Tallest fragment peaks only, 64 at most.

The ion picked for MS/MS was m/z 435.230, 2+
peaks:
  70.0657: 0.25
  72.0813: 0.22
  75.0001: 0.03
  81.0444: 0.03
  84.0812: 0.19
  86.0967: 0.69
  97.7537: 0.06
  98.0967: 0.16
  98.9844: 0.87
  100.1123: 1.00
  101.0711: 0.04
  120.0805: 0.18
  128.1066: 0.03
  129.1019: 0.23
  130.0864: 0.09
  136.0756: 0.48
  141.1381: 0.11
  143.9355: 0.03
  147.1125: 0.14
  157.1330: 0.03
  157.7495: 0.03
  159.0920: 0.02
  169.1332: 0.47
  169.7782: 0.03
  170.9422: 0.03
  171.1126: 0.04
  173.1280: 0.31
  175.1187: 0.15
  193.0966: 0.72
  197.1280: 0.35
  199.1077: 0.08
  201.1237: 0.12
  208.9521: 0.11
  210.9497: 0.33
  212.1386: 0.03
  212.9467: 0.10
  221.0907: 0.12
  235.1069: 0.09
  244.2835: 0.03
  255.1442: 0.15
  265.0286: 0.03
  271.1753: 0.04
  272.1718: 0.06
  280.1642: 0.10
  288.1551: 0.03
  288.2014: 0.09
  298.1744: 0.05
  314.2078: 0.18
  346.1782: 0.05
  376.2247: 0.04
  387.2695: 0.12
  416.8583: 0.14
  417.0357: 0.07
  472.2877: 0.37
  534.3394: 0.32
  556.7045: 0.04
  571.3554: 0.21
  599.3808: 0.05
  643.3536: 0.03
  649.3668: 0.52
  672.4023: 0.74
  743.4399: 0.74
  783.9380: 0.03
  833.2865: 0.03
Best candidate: GYDFVIR
Est. probability: 98%
Modifications: none; Calculated monoisotopic mass: 868.4443 Da; Bond coverage: 5 of 6; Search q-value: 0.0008; Source protein: Carboxypeptidase-like regulatory domain-containing protein (SAMN05444388_105209, A0A1M5P2J0); Observed mass: 868.445 Da; Stretches of unproven order: G1-Y2
Assigned peaks: 72.0813 is immonium V | 86.0967 is immonium L/I | 120.0805 is immonium F | 136.0756 is immonium Y | 175.1187 is y1 | 193.0966 is a2 | 221.0907 is b2 | 271.1753 is y2-17 | 288.2014 is y2 | 387.2695 is y3 | 534.3394 is y4 | 649.3668 is y5

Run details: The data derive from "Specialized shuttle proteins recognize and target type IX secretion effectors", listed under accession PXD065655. The material is from Flavobacterium johnsoniae. The sample: strain: CJ1827 (streptomycin-resistant derivative of ATCC 17061); material: cell lysate; medium: Casitone Yeast Extract (CYE); extract: anti-GFP co-immunoprecipitation after DSSO cross-linking. For digestion, trypsin was used. MS instrument: Q Exactive Plus. Peaks come from MaxQuant's processed lists, in which most multiply charged fragments are given as 1+.